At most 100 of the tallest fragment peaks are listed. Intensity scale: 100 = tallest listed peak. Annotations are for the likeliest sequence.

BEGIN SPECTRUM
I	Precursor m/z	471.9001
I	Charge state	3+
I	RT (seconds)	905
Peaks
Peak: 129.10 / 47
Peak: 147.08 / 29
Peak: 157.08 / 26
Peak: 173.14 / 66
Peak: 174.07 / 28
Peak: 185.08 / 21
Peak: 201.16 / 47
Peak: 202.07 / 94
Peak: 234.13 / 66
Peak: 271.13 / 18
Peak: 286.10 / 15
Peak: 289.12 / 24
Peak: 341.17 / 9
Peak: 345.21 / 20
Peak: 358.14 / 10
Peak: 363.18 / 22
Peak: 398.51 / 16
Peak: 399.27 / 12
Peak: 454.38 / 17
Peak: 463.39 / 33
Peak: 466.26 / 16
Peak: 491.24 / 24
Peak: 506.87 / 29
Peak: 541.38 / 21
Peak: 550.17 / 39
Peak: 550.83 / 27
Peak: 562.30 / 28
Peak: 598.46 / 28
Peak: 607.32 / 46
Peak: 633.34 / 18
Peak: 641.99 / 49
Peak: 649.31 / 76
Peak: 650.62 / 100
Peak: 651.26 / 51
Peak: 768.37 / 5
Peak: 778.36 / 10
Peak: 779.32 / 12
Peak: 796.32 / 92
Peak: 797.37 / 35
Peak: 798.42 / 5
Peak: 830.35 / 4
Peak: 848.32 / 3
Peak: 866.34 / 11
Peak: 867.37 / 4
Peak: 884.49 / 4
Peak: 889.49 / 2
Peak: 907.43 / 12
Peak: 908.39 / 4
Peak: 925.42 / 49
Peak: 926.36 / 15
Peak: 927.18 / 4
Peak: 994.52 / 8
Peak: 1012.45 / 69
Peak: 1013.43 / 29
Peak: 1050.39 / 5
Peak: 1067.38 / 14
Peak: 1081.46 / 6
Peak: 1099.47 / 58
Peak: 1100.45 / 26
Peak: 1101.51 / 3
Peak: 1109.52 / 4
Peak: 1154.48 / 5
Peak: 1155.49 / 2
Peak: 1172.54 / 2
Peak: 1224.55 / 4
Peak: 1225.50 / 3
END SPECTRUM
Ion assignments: {"y1 +K": 147.08, "y2 +S": 234.13, "y3 +E": 363.18, "y4 +K": 491.24, "y5 +A": 562.30, "y6 +S": 649.31, "y7 +F": 796.32, "y7 2+": 398.51, "y8 +E": 925.42, "y8 2+": 463.39, "y9 +S": 1012.45, "y9 2+": 506.87, "y10 +S": 1099.47, "y10 2+": 550.17, "y11 2+ +N": 607.32, "y12 2+ +S": 650.62, "b2 +IS": 201.16, "y1-H2O": 129.10, "y3-H2O": 345.21, "y7-H2O": 778.36, "y7-NH3": 779.32, "y8-H2O": 907.43, "y8-H2O 2+": 454.38, "y9-H2O": 994.52, "y10-H2O": 1081.46, "y10-H2O 2+": 541.38, "y11-H2O 2+": 598.46, "a2": 173.14, "y7 isotope": 797.37, "y8 isotope": 926.36, "y9 isotope": 1013.43, "y10 isotope": 1100.45}
Likeliest peptide: ISNSSEFSAKESK, firm, 99%
Modified residues: none
Formula: C59H96N16O24
Theoretical neutral mass: 1412.6783 Da
Matched intensity: 70%
Cleavages seen: 12 of 12
Protein match: Pleckstrin and Sec7 domain containing 3 (Psd3, Q8C0E9)
Location: 41-53
Observed mass: 1412.678 Da
Stretches of unproven order: none

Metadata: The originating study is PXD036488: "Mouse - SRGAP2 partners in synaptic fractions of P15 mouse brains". This sample is of Mus musculus origin. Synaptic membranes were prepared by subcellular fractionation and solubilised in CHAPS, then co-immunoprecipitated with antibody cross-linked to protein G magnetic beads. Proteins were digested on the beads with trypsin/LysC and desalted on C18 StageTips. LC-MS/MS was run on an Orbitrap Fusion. Sample conditions: strain: Swiss; material: brain synaptic membrane fraction; time: postnatal day 15; extract: co-immunoprecipitation, on-bead tryptic digest. Protease for the digest: trypsin. The fragmentation method was HCD, and the measurements were made on Orbitrap Fusion. Low-resolution MS/MS; allow 0.5 m/z on fragment masses.